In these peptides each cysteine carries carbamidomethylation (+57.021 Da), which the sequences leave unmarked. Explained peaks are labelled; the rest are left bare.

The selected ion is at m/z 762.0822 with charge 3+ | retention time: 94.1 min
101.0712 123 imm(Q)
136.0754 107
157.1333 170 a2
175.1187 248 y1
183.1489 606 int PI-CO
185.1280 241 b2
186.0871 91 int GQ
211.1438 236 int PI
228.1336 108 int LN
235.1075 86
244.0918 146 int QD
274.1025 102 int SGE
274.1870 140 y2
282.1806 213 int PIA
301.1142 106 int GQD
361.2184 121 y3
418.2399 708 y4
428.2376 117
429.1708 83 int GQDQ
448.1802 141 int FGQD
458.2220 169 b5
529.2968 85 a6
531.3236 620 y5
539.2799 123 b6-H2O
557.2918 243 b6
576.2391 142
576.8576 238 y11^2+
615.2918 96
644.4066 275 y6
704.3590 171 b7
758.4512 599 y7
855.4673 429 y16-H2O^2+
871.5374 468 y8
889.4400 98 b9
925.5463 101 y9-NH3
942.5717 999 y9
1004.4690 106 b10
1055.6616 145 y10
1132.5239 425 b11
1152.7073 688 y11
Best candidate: LASGEVFGQDQPIALNLLGSVR (99%)
PTMs: none
Formula: C101H166N28O32
Calculated monoisotopic mass: 2283.2223 Da
Precursor mass error: +1.1 ppm
Share of listed intensity explained: 95%
Backbone bonds with an ion: 17 of 21
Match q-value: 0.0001
Species: Marchantia polymorpha
Measured neutral mass: 2283.225 Da

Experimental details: This one is from Marchantia polymorpha. The sample: run type: fraction series; material: thallus with rhizoids; pooled conditions: Tak-1, Tak-2, Mpfer-1, Mpmri-1; extract: strong cation exchange fractionation; fraction: SCX fraction 7. For digestion, trypsin was used. Setup: Q Exactive Plus, HCD.